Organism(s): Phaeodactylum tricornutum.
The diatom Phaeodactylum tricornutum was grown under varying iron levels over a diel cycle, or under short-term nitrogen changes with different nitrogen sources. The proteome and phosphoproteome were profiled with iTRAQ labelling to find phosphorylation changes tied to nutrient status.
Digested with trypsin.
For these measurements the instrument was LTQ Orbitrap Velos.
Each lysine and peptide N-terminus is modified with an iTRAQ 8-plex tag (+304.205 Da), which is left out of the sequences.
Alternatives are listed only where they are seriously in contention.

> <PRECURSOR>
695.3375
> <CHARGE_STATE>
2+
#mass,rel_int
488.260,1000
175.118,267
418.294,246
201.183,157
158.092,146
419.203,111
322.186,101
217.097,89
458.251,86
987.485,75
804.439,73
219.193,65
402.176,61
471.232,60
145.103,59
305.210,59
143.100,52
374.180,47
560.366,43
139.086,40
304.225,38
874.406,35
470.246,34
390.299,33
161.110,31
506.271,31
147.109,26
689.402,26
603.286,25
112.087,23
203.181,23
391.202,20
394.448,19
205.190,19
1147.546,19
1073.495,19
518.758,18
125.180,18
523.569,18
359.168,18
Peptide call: LAAEDPS[Phospho]FR 99%
Molecular formula: C51[13C]7H93N15[15N]O21P; Theoretical neutral mass: 1388.6644 Da; Precursor mass error: -2.8 ppm; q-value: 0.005; From protein: Elongation factor G, mitochondrial (PHATRDRAFT_11189, B7FVU7); Protein positions: 458-466; Stretches of unproven order: P6-S7
What each peak is:
112.087	R-17 immonium
158.092	y1-17
175.118	y1
305.210	intact tag
322.186	y2
390.299	a1
391.202	y3-98
418.294	b1
488.260	y4-98
560.366	b3
603.286	y5-98
689.402	b4
804.439	b5
874.406	y8-98